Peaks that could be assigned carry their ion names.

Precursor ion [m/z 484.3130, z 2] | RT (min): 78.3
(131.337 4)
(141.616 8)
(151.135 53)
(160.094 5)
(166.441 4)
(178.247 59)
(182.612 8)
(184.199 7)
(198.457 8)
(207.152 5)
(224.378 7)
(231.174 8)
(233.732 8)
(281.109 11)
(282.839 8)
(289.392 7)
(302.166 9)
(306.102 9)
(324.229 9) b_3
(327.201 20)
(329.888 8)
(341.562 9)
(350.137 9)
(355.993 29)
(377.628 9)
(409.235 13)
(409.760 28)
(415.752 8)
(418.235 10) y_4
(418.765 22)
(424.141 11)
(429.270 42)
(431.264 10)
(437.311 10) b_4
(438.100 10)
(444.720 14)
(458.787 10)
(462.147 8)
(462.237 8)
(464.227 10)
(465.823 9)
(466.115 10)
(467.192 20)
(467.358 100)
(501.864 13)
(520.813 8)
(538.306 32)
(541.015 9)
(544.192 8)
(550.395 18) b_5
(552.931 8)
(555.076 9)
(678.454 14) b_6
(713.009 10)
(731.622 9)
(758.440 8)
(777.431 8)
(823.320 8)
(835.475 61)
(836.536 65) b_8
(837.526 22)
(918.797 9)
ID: IPIILQSAL (high)
Modified residues: none; Elemental formula: C46H82N10O12; Monoisotopic mass: 966.6114 Da; Precursor error: +0.1 ppm; Explained intensity: 13%; Bonds covered: 5 of 8; Measured neutral mass: 966.611 Da; Order taken from the database: I1-I3, S7-A8

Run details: The sample material stems from Homo sapiens. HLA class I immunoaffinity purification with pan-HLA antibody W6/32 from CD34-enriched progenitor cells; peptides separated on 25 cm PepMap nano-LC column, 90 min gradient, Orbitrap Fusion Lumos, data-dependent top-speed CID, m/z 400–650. Experimental condition: material: CD34-enriched hematopoietic progenitor cells from mobilized blood; clinical group: benign (no hematological malignancy); extract: HLA class I peptides (W6/32 immunoaffinity); method: nano-LC-MS/MS, Orbitrap Fusion Lumos, CID, positive. These peptides were analyzed without prior protease digestion. Ions fragmented via CID.